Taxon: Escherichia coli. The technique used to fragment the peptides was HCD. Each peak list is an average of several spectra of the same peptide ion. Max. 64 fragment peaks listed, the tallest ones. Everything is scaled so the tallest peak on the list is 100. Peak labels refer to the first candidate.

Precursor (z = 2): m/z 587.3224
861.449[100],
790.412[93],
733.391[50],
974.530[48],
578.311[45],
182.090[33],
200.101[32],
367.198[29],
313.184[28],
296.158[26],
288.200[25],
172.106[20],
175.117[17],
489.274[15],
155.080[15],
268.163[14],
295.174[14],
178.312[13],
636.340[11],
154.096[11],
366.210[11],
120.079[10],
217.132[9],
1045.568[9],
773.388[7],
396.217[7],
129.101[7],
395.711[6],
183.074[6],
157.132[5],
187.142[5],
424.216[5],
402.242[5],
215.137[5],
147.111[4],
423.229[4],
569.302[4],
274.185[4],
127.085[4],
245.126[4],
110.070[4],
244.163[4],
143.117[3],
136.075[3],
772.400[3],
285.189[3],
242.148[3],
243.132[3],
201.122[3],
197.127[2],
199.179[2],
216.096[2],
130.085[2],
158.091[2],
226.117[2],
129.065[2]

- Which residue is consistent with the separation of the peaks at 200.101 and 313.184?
  Peak-to-peak difference 113.083; matches leucine or isoleucine (L/I), residue mass 113.084.

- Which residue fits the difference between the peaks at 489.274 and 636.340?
  The residue mass of phenylalanine (F) is 147.068, which matches the gap of 147.066.

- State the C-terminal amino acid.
  It is arginine (R).

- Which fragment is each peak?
  y1: 175.117
y2: 274.185
y3: 402.242
y4: 489.274
y5: 636.340
y6: 733.391
y6++: 367.198
y7: 790.412
y7++: 395.711
y8: 861.449
y9: 974.530
y10: 1045.568
b2: 200.101
b3: 313.184
y1-NH3: 158.091
y7-NH3: 773.388
b2-H2O: 182.090
b2-NH3: 183.074
b3-H2O: 295.174
b3-NH3: 296.158
b4-H2O: 366.210
b5-H2O: 423.229
b5-NH3: 424.216
a2: 172.106
a3: 285.189
p-H2O++: 578.311
internal-GP-CO: 127.085
internal-AG: 129.065
internal-GP: 155.080
internal-SQ: 216.096
internal-PF-CO: 217.132
internal-AGP: 226.117
internal-IAG: 242.148
internal-PF: 245.126
F immonium: 120.079

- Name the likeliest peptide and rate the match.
  QAIAGPFSQVR 0.99

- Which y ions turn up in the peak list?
  y1, y2, y3, y4, y5, y6, y7, y8, y9 and y10.

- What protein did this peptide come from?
  KHG/KDPG aldolase (eda, P0A955), residues 147 to 157.

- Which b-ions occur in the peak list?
  b2 and b3.

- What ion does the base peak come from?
  The peak at m/z 861.449 is the ion y8, which here means the last 8 residues (AGPFSQVR), charge 1+.